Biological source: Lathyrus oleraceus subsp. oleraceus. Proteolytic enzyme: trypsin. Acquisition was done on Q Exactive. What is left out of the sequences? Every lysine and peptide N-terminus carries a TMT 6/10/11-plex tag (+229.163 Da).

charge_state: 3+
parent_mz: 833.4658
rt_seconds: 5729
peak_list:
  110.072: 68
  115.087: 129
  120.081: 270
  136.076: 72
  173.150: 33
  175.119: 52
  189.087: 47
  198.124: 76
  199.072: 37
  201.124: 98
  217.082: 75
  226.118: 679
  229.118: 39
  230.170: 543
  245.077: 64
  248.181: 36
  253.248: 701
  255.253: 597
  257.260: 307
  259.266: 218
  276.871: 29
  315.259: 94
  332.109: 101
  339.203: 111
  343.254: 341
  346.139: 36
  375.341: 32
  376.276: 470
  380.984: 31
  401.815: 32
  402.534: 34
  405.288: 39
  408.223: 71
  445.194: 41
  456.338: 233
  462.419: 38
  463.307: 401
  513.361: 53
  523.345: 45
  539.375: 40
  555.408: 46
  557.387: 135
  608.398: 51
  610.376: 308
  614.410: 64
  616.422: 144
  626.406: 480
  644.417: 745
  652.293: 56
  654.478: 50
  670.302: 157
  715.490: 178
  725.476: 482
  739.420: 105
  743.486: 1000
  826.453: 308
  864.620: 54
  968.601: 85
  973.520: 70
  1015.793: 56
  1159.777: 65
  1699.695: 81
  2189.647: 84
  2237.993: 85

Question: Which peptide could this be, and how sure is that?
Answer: IITSVPQLSEDLFSEFSK
Probability: 0.99

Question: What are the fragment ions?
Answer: {"120.081": "Imm-F", "189.087": "int TS", "198.124": "int PQ-CO", "199.072": "int SE-H2O", "201.124": "int LS", "217.082": "int SE", "226.118": "int PQ", "229.118": "int DL", "230.170": "tag ion", "245.077": "int ED", "315.259": "a1", "332.109": "int SED", "339.203": "int PQL", "343.254": "b1", "376.276": "y1", "445.194": "int LSED", "456.338": "b2", "463.307": "y2", "539.375": "b3-H2O", "557.387": "b3", "610.376": "y3", "616.422": "a4", "626.406": "b4-H2O", "644.417": "b4", "670.302": "int PQLSED", "715.490": "a5", "725.476": "b5-H2O", "739.420": "y4", "743.486": "b5", "826.453": "y5", "968.601": "b7", "973.520": "y6"}

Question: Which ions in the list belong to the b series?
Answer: b1, b2, b3, b4, b5 and b7.